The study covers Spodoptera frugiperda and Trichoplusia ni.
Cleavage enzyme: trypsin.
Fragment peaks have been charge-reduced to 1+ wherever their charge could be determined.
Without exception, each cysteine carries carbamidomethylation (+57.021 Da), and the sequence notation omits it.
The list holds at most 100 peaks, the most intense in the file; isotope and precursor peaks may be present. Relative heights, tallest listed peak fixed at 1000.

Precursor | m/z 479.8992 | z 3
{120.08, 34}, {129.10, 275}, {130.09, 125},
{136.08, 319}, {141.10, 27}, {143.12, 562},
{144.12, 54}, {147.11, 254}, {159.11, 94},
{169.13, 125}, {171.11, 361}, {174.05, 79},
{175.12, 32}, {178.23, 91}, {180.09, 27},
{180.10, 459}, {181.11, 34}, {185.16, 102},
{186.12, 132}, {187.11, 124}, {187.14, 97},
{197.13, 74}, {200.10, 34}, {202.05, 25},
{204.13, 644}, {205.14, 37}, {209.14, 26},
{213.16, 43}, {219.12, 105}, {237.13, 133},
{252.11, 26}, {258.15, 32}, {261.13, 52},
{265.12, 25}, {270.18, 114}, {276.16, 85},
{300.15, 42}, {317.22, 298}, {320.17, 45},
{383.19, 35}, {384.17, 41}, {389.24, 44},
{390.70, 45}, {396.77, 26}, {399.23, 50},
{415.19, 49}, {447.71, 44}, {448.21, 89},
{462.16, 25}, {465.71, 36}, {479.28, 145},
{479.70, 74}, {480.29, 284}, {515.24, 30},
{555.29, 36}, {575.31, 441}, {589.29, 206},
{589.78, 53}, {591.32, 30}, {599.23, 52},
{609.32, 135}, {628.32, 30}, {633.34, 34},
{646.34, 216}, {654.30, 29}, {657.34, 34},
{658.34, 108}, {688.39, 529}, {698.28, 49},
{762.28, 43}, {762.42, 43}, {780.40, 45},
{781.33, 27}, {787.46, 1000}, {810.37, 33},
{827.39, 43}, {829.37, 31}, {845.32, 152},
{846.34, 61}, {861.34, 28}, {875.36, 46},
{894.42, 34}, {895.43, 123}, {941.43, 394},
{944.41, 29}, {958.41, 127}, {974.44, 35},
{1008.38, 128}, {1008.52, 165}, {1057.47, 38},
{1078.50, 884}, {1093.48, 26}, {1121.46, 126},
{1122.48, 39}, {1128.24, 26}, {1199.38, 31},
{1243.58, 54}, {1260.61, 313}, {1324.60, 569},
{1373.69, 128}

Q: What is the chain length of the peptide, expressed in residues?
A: It contains 11 residues.

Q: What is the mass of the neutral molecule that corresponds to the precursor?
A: Applying (m/z − 1.00728) × 3 yields 1436.676 Da.

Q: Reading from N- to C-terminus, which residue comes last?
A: K, that is, lysine.

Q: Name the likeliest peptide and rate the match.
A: LM[Oxidation]VHNW[Dioxidation]EYLGK
Chance of being right: 90%

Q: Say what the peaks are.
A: 147.11 is y(1) +K, 204.13 is y(2) +G, 317.22 is y(3) +L, 159.11 is y(3)++, 609.32 is y(5) +EY, 827.39 is y(6) +W[Dioxidation], 941.43 is y(7) +N, 1078.50 is y(8) +H, 589.29 is y(9)++ +V, 1324.60 is y(10) +M[Oxidation], 261.13 is b(2) +LM[Oxidation], 829.37 is b(6), 415.19 is b(6)++, 958.41 is b(7) +E, 1121.46 is b(8) +Y, 129.10 is y(1)-H2O, 130.09 is y(1)-NH3, 186.12 is y(2)-H2O, 187.11 is y(2)-NH3, 591.32 is y(5)-H2O, 810.37 is y(6)-NH3, 1260.61 is y(10)-CH4SO, 654.30 is y(10)-NH3++, 197.13 is b(2)-CH4SO, 1093.48 is a(8), 384.17 is int. M[Oxidation]VH, 462.16 is int. NW[Dioxidation]E, 599.23 is int. HNW[Dioxidation]E, 136.08 is immonium Y, 205.14 is y(2) 13C

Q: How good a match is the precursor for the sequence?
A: Referenced to the computed m/z of 479.8992, the error is 0.0 ppm.

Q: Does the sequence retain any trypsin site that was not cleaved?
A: None.

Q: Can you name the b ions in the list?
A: b2, b6, b7 and b8.

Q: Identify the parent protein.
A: V-type proton ATPase subunit H isoform X1 (LOC118271665, A0A9R0D7N0, Spodoptera frugiperda), residues 517 to 527 (shared; other genes: 2).